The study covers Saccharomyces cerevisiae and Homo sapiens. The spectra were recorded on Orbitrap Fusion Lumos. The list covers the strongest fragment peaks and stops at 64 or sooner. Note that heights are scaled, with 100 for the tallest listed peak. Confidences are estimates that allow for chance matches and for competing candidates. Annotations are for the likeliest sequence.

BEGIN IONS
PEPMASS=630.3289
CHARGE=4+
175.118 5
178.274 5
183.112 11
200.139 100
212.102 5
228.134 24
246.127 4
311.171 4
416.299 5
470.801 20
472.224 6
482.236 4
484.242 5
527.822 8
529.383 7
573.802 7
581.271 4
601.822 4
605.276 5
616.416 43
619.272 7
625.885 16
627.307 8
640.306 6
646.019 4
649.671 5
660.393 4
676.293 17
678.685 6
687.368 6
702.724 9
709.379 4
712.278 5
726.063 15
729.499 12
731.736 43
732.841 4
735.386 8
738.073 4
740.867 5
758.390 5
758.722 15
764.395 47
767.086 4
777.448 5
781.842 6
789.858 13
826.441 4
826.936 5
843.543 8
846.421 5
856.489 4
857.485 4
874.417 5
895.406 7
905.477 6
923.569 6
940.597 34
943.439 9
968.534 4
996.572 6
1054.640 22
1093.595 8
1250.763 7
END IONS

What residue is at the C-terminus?
Arginine, symbol R.

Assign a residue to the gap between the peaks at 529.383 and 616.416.
The peaks are 87.033 apart, matching serine (S) with residue mass 87.032.

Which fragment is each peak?
200.139 [a2]; 764.395 [y21+++]; 616.416 [y5]; 940.597 [y8]; 228.134 [b2]; 1054.640 [y9]; 470.801 [y8++]; 625.885 [y11++]; 789.858 [b15++]; 729.499 [y6]; 943.439 [b18-NH3++]; 527.822 [y9++]; 843.543 [y7]; 735.386 [y20+++]; 895.406 [b17++]; 529.383 [y4]; 1250.763 [y11]; 923.569 [y8-NH3]; 678.685 [y18+++]; 905.477 [y16++]; 212.102 [int(NP)]; 416.299 [y3]; 649.671 [y17+++]; 777.448 [y14-H3PO4++]; 175.118 [y1]; 712.278 [int(PHS[Phospho]PVN)]; 740.867 [b15-H3PO4++]; 846.421 [b17-H3PO4++]; 826.936 [y14++ M+1]; 311.171 [int(PVN)]; 660.393 [y12-H3PO4++]; 856.489 [y16-H3PO4++]; 732.841 [b14++]; 968.534 [y18-H3PO4++]; 826.441 [y14++]; 601.822 [y22++++]

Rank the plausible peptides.
- NISGISHSAPHS[Phospho]PVNPNISLIKR, very strong